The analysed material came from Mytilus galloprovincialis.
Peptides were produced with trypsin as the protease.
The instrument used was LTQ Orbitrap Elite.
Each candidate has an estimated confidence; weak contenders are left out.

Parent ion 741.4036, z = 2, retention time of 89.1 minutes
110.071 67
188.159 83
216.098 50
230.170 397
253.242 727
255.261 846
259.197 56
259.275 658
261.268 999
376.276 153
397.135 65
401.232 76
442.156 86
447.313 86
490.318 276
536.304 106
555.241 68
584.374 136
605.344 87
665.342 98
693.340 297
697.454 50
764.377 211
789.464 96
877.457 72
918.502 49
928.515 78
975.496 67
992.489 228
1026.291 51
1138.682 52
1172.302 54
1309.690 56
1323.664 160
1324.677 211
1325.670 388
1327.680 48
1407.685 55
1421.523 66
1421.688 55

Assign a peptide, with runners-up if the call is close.
[TMT6plex]-GNYEALDGGK[TMT6plex] 0.99

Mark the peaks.
376.276 (y1), 490.318 (y3), 605.344 (y4), 789.464 (y6), 918.502 (y7), 401.232 (b2), 693.340 (b4), 764.377 (b5), 877.457 (b6), 992.489 (b7), 259.197 (a1), 536.304 (a3), 665.342 (a4), 230.170 (whole tag)

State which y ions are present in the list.
y1, y3, y4, y6 and y7.